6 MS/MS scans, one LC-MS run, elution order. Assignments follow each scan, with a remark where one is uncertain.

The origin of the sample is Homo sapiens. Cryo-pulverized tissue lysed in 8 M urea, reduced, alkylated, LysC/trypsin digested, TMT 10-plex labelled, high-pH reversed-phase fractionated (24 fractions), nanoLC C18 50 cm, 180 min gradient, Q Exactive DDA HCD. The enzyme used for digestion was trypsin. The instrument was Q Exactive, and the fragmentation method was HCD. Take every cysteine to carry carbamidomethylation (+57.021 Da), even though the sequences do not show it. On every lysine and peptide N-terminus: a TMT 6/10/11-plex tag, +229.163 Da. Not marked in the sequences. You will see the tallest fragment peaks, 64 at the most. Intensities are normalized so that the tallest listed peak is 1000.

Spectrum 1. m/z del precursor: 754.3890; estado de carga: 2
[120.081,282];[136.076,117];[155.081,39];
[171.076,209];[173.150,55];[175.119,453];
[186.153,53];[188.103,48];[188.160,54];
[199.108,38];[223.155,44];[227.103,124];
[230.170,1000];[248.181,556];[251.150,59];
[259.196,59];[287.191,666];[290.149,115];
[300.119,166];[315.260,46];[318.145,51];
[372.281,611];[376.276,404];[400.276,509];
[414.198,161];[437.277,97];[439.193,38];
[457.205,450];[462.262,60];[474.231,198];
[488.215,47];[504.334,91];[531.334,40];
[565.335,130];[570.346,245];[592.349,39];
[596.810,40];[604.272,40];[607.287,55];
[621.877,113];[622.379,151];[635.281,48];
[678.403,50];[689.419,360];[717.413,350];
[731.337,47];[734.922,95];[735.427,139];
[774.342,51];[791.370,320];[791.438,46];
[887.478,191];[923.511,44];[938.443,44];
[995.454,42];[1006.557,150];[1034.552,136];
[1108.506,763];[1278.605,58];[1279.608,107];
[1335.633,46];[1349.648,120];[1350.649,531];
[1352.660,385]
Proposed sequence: GLP[Oxidation]GFP[Oxidation]GFP[Oxidation]GER (likely, 75%)
Interpreted peaks:
[120.081,282] [imm. F];[136.076,117] [?];[155.081,39] [?];
[171.076,209] [int(P[Oxidation]G)];[173.150,55] [?];[175.119,453] [y1];
[186.153,53] [?];[188.103,48] [?];[188.160,54] [?];
[199.108,38] [?];[223.155,44] [?];[227.103,124] [?];
[230.170,1000] [tag ion];[248.181,556] [?];[251.150,59] [?];
[259.196,59] [a1];[287.191,666] [b1];[290.149,115] [?];
[300.119,166] [int(P[Oxidation]GE)];[315.260,46] [?];[318.145,51] [int(P[Oxidation]GF)];
[372.281,611] [a2];[376.276,404] [?];[400.276,509] [b2];
[414.198,161] [?];[437.277,97] [?];[439.193,38] [?];
[457.205,450] [y4-17];[462.262,60] [?];[474.231,198] [y4];
[488.215,47] [int(P[Oxidation]GFP[Oxidation]G)];[504.334,91] [?];[531.334,40] [?];
[565.335,130] [?];[570.346,245] [b4];[592.349,39] [?];
[596.810,40] [?];[604.272,40] [y5-17];[607.287,55] [?];
[621.877,113] [?];[622.379,151] [?];[635.281,48] [int(P[Oxidation]GFP[Oxidation]GF)];
[678.403,50] [?];[689.419,360] [a5];[717.413,350] [b5];
[731.337,47] [?];[734.922,95] [?];[735.427,139] [?];
[774.342,51] [y7-17];[791.370,320] [y7];[791.438,46] [?];
[887.478,191] [b7];[923.511,44] [?];[938.443,44] [y8];
[995.454,42] [y9];[1006.557,150] [a8];[1034.552,136] [b8];
[1108.506,763] [y10];[1278.605,58] [?];[1279.608,107] [?];
[1335.633,46] [?];[1349.648,120] [?];[1350.649,531] [?];
[1352.660,385] [?]

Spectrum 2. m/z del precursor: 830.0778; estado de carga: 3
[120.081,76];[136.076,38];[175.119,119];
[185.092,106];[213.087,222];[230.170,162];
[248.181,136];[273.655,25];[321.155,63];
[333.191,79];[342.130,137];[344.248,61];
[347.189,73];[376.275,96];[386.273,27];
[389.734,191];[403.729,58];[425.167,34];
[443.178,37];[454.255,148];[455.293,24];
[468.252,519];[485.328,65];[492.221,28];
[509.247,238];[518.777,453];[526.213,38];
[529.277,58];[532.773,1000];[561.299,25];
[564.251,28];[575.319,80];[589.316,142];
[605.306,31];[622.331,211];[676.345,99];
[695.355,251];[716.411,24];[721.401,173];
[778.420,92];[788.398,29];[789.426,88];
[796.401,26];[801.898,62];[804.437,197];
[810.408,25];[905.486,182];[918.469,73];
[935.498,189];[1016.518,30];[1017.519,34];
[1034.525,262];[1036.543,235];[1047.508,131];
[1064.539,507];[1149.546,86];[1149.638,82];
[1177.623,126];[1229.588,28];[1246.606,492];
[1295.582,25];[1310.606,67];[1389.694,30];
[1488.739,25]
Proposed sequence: RCFIEEIPDETM[Oxidation]VIGNYR selected as M+1 (near certain, 99%)
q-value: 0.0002
Order not fixed by the main ion series: P8-D9, E10-T11, G15-Y17
Interpreted peaks:
[120.081,76] [imm. F];[136.076,38] [imm. Y];[175.119,119] [y1];
[185.092,106] [int(PD-28)];[213.087,222] [int(PD)];[230.170,162] [tag ion];
[248.181,136] [?];[273.655,25] [b2^2+];[321.155,63] [y2-17];
[333.191,79] [?];[342.130,137] [int(PDE)];[344.248,61] [?];
[347.189,73] [b3^2+];[376.275,96] [?];[386.273,27] [b1];
[389.734,191] [?];[403.729,58] [b4^2+];[425.167,34] [?];
[443.178,37] [int(PDET)];[454.255,148] [?];[455.293,24] [?];
[468.252,519] [b5^2+];[485.328,65] [?];[492.221,28] [y4-17];
[509.247,238] [y4];[518.777,453] [?];[526.213,38] [?];
[529.277,58] [b2-17];[532.773,1000] [b6^2+];[561.299,25] [?];
[564.251,28] [?];[575.319,80] [?];[589.316,142] [b7^2+];
[605.306,31] [y5-17];[622.331,211] [y5];[676.345,99] [b3-17];
[695.355,251] [b9^2+];[716.411,24] [?];[721.401,173] [y6];
[778.420,92] [?];[788.398,29] [?];[789.426,88] [b4-17];
[796.401,26] [?];[801.898,62] [?];[804.437,197] [y7-64];
[810.408,25] [b11^2+];[905.486,182] [y8-64];[918.469,73] [b5-17];
[935.498,189] [b5];[1016.518,30] [?];[1017.519,34] [?];
[1034.525,262] [y9-64];[1036.543,235] [a6];[1047.508,131] [b6-17];
[1064.539,507] [b6];[1149.546,86] [y10-64];[1149.638,82] [?];
[1177.623,126] [b7];[1229.588,28] [?];[1246.606,492] [y11-64];
[1295.582,25] [?];[1310.606,67] [y11];[1389.694,30] [b9];
[1488.739,25] [y13-64]

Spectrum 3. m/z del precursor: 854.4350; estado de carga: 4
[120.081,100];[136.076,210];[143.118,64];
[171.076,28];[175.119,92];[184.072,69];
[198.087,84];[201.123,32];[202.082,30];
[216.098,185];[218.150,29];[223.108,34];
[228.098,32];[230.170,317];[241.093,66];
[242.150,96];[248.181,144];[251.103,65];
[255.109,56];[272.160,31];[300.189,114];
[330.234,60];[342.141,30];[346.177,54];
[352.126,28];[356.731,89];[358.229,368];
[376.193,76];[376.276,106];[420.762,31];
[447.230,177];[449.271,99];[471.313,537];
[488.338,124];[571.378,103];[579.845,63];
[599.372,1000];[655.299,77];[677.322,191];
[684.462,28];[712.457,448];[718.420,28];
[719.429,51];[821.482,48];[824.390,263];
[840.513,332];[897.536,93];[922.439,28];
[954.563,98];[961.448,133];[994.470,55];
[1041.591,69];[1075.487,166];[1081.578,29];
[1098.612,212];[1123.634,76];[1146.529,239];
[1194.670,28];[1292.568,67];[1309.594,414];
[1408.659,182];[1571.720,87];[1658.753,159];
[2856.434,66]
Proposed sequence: QLQLQGGSGLNTGSALSYVYANHFTEAGGSR selected as M+2 (near certain, 98%)
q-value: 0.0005
Order not fixed by the main ion series: L10-L16, T25-E26, G28-S30
Interpreted peaks:
[120.081,100] [imm. F];[136.076,210] [imm. Y];[143.118,64] [?];
[171.076,28] [?];[175.119,92] [y1];[184.072,69] [int(GGS-18)];
[198.087,84] [int(NT-18)];[201.123,32] [int(LS)];[202.082,30] [int(GGS)];
[216.098,185] [int(NT)];[218.150,29] [?];[223.108,34] [int(SY-28)];
[228.098,32] [?];[230.170,317] [tag ion];[241.093,66] [?];
[242.150,96] [int(LQ)];[248.181,144] [?];[251.103,65] [int(SY)];
[255.109,56] [?];[272.160,31] [int(SAL)];[300.189,114] [?];
[330.234,60] [a1];[342.141,30] [?];[346.177,54] [?];
[352.126,28] [?];[356.731,89] [?];[358.229,368] [b1];
[376.193,76] [y4];[376.276,106] [?];[420.762,31] [?];
[447.230,177] [y5];[449.271,99] [?];[471.313,537] [b2];
[488.338,124] [?];[571.378,103] [a3];[579.845,63] [?];
[599.372,1000] [b3];[655.299,77] [y12^2+];[677.322,191] [y7];
[684.462,28] [a4];[712.457,448] [b4];[718.420,28] [?];
[719.429,51] [?];[821.482,48] [?];[824.390,263] [y8];
[840.513,332] [b5];[897.536,93] [b6];[922.439,28] [?];
[954.563,98] [b7];[961.448,133] [y9];[994.470,55] [?];
[1041.591,69] [b8];[1075.487,166] [y10];[1081.578,29] [b9-17];
[1098.612,212] [b9];[1123.634,76] [?];[1146.529,239] [y11];
[1194.670,28] [b10-17];[1292.568,67] [y12-17];[1309.594,414] [y12];
[1408.659,182] [y13];[1571.720,87] [y14];[1658.753,159] [y15];
[2856.434,66] [?]

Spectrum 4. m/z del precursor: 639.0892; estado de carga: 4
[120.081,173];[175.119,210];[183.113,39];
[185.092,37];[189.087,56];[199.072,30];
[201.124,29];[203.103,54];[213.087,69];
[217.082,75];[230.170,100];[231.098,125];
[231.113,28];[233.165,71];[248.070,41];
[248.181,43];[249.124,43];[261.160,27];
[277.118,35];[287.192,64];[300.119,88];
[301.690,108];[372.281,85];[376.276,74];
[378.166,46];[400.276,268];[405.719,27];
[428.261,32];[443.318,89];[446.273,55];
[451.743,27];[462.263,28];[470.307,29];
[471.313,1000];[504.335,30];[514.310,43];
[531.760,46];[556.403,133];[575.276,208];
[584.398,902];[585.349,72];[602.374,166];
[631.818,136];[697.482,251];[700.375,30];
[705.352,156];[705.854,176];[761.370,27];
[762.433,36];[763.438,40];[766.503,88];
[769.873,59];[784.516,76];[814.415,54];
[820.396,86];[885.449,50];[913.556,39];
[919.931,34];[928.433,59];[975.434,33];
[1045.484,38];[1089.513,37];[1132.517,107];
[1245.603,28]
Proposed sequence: GLAILSETEFLSCANDASIRR selected as M+1 (near certain, 99%)
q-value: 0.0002
Order not fixed by the main ion series: A14-D16, A17-R20
Interpreted peaks:
[120.081,173] [imm. F];[175.119,210] [y1];[183.113,39] [int(LS-18)];
[185.092,37] [?];[189.087,56] [int(SE-28)];[199.072,30] [int(SE-18)];
[201.124,29] [int(LS)];[203.103,54] [int(ET-28)];[213.087,69] [int(ET-18)];
[217.082,75] [int(SE)];[230.170,100] [tag ion];[231.098,125] [int(ET)];
[231.113,28] [?];[233.165,71] [int(FL-28)];[248.070,41] [int(SC)];
[248.181,43] [?];[249.124,43] [int(EF-28)];[261.160,27] [int(FL)];
[277.118,35] [int(EF)];[287.192,64] [b1];[300.119,88] [?];
[301.690,108] [y5^2+];[372.281,85] [a2];[376.276,74] [?];
[378.166,46] [int(TEF)];[400.276,268] [b2];[405.719,27] [?];
[428.261,32] [int(ASIR)];[443.318,89] [a3];[446.273,55] [?];
[451.743,27] [y8^2+];[462.263,28] [?];[470.307,29] [?];
[471.313,1000] [b3];[504.335,30] [?];[514.310,43] [y4-17];
[531.760,46] [y9^2+];[556.403,133] [a4];[575.276,208] [y10^2+];
[584.398,902] [b4];[585.349,72] [y5-17];[602.374,166] [y5];
[631.818,136] [y11^2+];[697.482,251] [b5];[700.375,30] [y6-17];
[705.352,156] [y12^2+];[705.854,176] [y12^2+ M+1];[761.370,27] [?];
[762.433,36] [?];[763.438,40] [?];[766.503,88] [b6-18];
[769.873,59] [y13^2+];[784.516,76] [b6];[814.415,54] [y7-17];
[820.396,86] [y14^2+];[885.449,50] [y8-17];[913.556,39] [b7];
[919.931,34] [?];[928.433,59] [y16^2+];[975.434,33] [?];
[1045.484,38] [y9-17];[1089.513,37] [?];[1132.517,107] [y10-17];
[1245.603,28] [y11-17]

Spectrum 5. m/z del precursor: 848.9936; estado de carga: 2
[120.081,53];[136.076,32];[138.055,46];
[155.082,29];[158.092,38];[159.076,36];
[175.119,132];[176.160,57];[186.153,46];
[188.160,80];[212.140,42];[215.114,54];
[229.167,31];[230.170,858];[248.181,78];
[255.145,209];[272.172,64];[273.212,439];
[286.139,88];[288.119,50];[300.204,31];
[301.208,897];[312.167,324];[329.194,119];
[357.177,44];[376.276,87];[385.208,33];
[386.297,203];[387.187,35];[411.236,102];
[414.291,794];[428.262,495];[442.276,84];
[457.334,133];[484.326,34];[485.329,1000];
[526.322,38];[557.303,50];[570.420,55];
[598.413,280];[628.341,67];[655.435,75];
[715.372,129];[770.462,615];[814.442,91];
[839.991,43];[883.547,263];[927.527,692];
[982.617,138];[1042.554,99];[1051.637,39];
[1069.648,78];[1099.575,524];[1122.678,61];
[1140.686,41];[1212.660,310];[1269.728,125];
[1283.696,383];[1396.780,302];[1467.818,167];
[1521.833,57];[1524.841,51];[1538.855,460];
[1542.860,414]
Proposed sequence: ALAIGDLVSAEVGPR (near certain, 99%)
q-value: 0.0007
Order not fixed by the main ion series: none
Interpreted peaks:
[120.081,53] [?];[136.076,32] [?];[138.055,46] [?];
[155.082,29] [int(GP)];[158.092,38] [y1-17];[159.076,36] [int(SA)];
[175.119,132] [y1];[176.160,57] [?];[186.153,46] [?];
[188.160,80] [?];[212.140,42] [?];[215.114,54] [?];
[229.167,31] [?];[230.170,858] [tag ion];[248.181,78] [?];
[255.145,209] [y2-17];[272.172,64] [y2];[273.212,439] [a1];
[286.139,88] [int(IGD)];[288.119,50] [int(SAE)];[300.204,31] [?];
[301.208,897] [b1];[312.167,324] [y3-17];[329.194,119] [y3];
[357.177,44] [int(AIGD)];[376.276,87] [?];[385.208,33] [int(GDLV)];
[386.297,203] [a2];[387.187,35] [int(VSAE)];[411.236,102] [y4-17];
[414.291,794] [b2];[428.262,495] [y4];[442.276,84] [?];
[457.334,133] [a3];[484.326,34] [?];[485.329,1000] [b3];
[526.322,38] [?];[557.303,50] [y5];[570.420,55] [a4];
[598.413,280] [b4];[628.341,67] [y6];[655.435,75] [b5];
[715.372,129] [y7];[770.462,615] [b6];[814.442,91] [y8];
[839.991,43] [parent-18^2+];[883.547,263] [b7];[927.527,692] [y9];
[982.617,138] [b8];[1042.554,99] [y10];[1051.637,39] [b9-18];
[1069.648,78] [b9];[1099.575,524] [y11];[1122.678,61] [b10-18];
[1140.686,41] [b10];[1212.660,310] [y12];[1269.728,125] [b11];
[1283.696,383] [y13];[1396.780,302] [y14];[1467.818,167] [?];
[1521.833,57] [?];[1524.841,51] [?];[1538.855,460] [?];
[1542.860,414] [?]

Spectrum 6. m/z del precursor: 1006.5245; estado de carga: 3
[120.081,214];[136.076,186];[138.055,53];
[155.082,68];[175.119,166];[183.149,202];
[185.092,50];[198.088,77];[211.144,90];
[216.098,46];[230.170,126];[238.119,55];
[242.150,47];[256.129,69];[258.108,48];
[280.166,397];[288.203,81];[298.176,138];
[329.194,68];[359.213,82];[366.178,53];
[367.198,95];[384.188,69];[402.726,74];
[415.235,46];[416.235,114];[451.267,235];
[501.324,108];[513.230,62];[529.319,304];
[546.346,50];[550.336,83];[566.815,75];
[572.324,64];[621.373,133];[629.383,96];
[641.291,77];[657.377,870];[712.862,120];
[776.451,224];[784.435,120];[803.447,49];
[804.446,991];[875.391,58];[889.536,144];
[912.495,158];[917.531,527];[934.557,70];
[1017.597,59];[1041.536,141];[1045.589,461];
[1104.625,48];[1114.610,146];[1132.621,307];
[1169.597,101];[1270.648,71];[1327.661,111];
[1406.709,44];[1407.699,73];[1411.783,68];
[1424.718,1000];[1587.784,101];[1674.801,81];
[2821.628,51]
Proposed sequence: EGLQFIQSPLSYPGTQEQYAVYLR selected as M+1 (near certain, 99%)
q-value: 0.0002
Order not fixed by the main ion series: P9-L10
Interpreted peaks:
[120.081,214] [imm. F];[136.076,186] [imm. Y];[138.055,53] [?];
[155.082,68] [int(PG)];[175.119,166] [y1];[183.149,202] [int(PL-28)];
[185.092,50] [int(SP)];[198.088,77] [int(QS-18)];[211.144,90] [int(PL)];
[216.098,46] [int(QS)];[230.170,126] [tag ion];[238.119,55] [int(PGT-18)];
[242.150,47] [int(LQ)];[256.129,69] [int(PGT)];[258.108,48] [int(QE)];
[280.166,397] [int(SPL-18)];[288.203,81] [y2];[298.176,138] [int(SPL)];
[329.194,68] [?];[359.213,82] [b1];[366.178,53] [?];
[367.198,95] [?];[384.188,69] [int(PGTQ)];[402.726,74] [?];
[415.235,46] [?];[416.235,114] [b2];[451.267,235] [y3];
[501.324,108] [a3];[513.230,62] [int(PGTQE)];[529.319,304] [b3];
[546.346,50] [?];[550.336,83] [y4];[566.815,75] [?];
[572.324,64] [?];[621.373,133] [y5];[629.383,96] [a4];
[641.291,77] [int(PGTQEQ)];[657.377,870] [b4];[712.862,120] [y12^2+];
[776.451,224] [a5];[784.435,120] [y6];[803.447,49] [?];
[804.446,991] [b5];[875.391,58] [?];[889.536,144] [a6];
[912.495,158] [y7];[917.531,527] [b6];[934.557,70] [?];
[1017.597,59] [a7];[1041.536,141] [y8];[1045.589,461] [b7];
[1104.625,48] [a8];[1114.610,146] [b8-18];[1132.621,307] [b8];
[1169.597,101] [y9];[1270.648,71] [y10];[1327.661,111] [y11];
[1406.709,44] [y12-18];[1407.699,73] [y12-17];[1411.783,68] [b11-18];
[1424.718,1000] [y12];[1587.784,101] [y13];[1674.801,81] [y14];
[2821.628,51] [?]